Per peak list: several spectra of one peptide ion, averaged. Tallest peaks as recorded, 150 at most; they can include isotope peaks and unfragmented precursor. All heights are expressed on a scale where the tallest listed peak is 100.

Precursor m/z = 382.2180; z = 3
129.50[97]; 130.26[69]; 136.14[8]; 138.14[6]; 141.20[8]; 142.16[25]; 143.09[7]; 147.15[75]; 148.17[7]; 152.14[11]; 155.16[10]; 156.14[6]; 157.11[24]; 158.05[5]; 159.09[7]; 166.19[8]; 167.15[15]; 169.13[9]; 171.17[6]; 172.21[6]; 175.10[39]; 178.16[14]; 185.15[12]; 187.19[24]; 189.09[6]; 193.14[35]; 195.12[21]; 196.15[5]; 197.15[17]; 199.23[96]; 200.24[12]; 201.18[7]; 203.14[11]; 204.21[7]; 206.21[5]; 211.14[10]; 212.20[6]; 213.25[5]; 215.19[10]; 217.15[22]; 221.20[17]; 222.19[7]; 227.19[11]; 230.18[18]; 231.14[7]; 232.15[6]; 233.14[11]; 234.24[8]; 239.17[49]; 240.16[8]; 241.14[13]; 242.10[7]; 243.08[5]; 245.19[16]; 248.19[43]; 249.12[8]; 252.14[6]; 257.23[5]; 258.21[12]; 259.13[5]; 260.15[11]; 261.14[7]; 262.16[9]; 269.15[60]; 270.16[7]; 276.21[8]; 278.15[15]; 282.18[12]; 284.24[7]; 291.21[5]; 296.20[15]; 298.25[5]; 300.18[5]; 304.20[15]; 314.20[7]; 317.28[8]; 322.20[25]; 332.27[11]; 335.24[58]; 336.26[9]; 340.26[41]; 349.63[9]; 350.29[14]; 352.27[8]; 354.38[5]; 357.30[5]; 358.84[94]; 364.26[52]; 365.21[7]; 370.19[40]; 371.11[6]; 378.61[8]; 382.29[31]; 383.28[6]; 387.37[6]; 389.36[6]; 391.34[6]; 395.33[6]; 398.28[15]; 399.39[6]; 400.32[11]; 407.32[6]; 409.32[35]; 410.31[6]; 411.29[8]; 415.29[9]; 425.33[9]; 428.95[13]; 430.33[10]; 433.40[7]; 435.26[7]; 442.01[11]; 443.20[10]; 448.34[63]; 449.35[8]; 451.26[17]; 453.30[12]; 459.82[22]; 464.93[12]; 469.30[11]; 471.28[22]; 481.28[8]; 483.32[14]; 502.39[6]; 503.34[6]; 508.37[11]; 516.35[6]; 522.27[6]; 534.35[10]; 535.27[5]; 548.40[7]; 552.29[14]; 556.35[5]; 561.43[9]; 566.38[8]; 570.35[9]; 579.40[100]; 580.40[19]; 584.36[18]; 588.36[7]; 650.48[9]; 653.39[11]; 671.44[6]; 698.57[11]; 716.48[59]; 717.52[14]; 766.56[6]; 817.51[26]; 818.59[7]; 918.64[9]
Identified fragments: 147.15 y1, 248.19 y2, 335.24 y3, 448.34 y4, 579.40 y5, 716.48 y6, 358.84 y6++, 817.51 y7, 409.32 y7++, 459.82 y8++, 516.35 y9++, 227.19 b2, 566.38 b5, 230.18 y2-H2O, 317.28 y3-H2O, 430.33 y4-H2O, 411.29 b4-H2O, 340.26 b6-H2O++, 199.23 a2, 580.40 y5 13C, 717.52 y6 13C, 818.59 y7 13C
What it could be:
1. LLTTHMLSTK, probability 99%
Molecular formula: C50H89N13O15S
Monoisotopic mass: 1143.6322 Da
Share of listed intensity explained: 34%
Source protein: Indolin-2-one monooxygenase (CYP71C2, Q43255)
Residues: 159-168
Organism: Zea mays
Order not fixed by the main ion series: none

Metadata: The origin of the sample is Zea mays. Ions fragmented via HCD. Expect fragment mass errors of up to 0.5 m/z.